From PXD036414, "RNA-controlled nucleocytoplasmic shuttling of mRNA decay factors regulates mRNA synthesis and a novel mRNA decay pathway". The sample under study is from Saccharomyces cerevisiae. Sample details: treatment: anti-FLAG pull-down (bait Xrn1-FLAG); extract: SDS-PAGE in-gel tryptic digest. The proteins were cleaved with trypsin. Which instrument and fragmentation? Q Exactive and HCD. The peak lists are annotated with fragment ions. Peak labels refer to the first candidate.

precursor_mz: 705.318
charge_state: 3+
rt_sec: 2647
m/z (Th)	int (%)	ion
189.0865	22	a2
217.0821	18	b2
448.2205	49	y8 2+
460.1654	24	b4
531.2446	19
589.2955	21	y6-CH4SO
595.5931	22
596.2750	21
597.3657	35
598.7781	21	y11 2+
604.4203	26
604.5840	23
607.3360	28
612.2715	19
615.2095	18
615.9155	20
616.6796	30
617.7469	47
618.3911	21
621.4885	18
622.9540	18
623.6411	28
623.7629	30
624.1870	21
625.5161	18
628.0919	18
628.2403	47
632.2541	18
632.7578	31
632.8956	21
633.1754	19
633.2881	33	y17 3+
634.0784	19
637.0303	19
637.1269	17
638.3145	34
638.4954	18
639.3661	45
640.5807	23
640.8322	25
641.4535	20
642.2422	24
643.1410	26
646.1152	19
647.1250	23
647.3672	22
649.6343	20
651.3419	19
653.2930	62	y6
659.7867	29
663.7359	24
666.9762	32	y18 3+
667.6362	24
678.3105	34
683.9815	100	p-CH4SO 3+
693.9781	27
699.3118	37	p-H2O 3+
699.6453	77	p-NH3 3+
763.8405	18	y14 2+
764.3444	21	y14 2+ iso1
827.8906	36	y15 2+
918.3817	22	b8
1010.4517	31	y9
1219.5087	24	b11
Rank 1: DTNEKNSESVDNKSM[+15.9949]GSQK (highly likely, 90%)
Modifications: oxidation on M15
Calculated mass: 2112.9230 Da
Bond coverage: 8 of 18
Protein: 5'-3' exoribonuclease 1 (XRN1, P22147)
Protein positions: 1294-1312
Species: Saccharomyces cerevisiae
Observed mass: 2112.932 Da
Order taken from the database: N3-E4, N6-E8, S9-V10, N12-K13, S14-K19